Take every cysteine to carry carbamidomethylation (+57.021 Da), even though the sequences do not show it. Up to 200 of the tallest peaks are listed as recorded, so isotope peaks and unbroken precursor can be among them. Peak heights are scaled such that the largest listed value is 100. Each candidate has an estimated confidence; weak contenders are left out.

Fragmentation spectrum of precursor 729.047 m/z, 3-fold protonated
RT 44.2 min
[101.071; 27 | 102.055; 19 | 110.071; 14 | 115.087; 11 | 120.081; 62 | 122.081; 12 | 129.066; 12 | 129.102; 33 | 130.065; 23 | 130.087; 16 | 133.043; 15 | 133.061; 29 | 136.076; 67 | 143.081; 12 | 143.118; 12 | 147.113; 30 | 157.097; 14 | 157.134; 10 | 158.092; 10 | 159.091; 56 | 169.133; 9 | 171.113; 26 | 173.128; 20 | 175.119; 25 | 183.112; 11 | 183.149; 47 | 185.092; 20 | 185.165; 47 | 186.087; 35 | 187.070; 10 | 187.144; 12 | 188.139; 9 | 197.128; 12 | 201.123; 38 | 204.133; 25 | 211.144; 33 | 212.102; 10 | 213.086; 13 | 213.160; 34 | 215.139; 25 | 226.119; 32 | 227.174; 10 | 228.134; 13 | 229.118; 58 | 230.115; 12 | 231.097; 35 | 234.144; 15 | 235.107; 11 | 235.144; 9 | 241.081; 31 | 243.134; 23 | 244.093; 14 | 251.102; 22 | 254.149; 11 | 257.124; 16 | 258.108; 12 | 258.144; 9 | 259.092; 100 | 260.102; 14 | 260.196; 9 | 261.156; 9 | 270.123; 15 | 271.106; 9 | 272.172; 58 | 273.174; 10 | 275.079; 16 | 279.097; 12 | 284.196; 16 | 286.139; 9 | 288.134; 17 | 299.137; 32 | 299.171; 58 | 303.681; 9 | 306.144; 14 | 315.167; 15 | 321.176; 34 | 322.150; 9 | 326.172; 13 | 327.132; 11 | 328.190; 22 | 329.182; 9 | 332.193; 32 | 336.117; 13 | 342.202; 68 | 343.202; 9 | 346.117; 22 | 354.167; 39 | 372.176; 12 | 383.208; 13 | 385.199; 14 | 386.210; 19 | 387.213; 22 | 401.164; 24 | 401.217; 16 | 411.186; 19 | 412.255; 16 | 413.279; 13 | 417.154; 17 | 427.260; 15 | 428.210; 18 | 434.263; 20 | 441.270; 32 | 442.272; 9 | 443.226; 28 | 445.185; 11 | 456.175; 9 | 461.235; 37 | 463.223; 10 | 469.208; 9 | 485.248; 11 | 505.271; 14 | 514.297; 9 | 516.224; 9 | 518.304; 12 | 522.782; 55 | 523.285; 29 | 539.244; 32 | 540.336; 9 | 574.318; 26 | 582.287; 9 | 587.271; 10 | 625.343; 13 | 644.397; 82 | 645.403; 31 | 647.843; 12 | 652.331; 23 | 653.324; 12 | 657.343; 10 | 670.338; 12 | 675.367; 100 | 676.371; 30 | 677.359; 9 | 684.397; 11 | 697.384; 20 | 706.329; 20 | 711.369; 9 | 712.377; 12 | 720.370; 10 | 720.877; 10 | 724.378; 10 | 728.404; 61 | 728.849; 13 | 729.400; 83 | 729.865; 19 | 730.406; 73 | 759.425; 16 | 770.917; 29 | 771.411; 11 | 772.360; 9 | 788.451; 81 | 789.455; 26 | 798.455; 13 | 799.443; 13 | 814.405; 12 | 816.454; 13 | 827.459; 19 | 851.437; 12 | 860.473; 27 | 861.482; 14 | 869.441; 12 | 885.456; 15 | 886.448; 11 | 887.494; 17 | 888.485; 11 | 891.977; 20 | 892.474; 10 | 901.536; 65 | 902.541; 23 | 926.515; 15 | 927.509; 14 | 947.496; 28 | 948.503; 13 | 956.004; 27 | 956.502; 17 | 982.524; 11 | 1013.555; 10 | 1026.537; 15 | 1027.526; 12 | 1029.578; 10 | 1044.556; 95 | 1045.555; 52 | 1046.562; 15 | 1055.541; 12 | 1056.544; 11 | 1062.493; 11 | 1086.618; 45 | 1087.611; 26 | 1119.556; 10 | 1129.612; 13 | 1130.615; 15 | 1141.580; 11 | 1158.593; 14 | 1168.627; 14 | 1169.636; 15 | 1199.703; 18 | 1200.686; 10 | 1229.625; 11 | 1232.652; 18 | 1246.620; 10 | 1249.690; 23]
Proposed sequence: IDIVVCNAAANPSTDPILSSK, probability 0.99
Elemental formula: C93H157N25O33S
Explained intensity: 25%
Bond coverage: 16 of 20
Measured neutral mass: 2184.119 Da
Residues whose order the peaks leave open: I1-D2, C6-N7, P16-I17
Fragment assignments: 147.113 [y1] | 234.144 [y2] | 321.176 [y3] | 434.263 [y4] | 644.397 [y6] | 759.425 [y7] | 860.473 [y8] | 947.496 [y9] | 1044.556 [y10] | 522.782 [y10^2] | 1158.593 [y11] | 229.118 [b2] | 342.202 [b3] | 441.270 [b4] | 540.336 [b5] | 814.405 [b7] | 885.456 [b8] | 1027.526 [b10] | 129.102 [y1-18] | 130.087 [y1-17] | 1026.537 [y10-18] | 677.359 [y14-18^2] | 201.123 [a2] | 413.279 [a4] | 257.124 [int NAA] | 286.139 [int PST] | 299.137 [int NPS] | 326.172 [int DPI] | 346.117 [int CNA] | 401.164 [int PSTD] | 417.154 [int CNAA] | 445.185 [int VCNA] | 133.043 [immonium C(cam)] | 343.202 [b3+i] | 442.272 [b4+i] | 523.285 [y10^2+i] | 645.403 [y6+i] | 861.482 [y8+i] | 948.503 [y9+i] | 1045.555 [y10+i] | 1046.562 [y10+2i]

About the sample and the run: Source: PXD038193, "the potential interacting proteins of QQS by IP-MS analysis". The sample originates from Arabidopsis thaliana. Recorded for this sample: material: anthers; time: flower stage 12-15; genotype: QQS overexpression (35S:QQS-Flag); extract: anti-FLAG immunoprecipitation. The enzyme used for digestion was trypsin. Fragmentation by HCD; spectra measured on LTQ.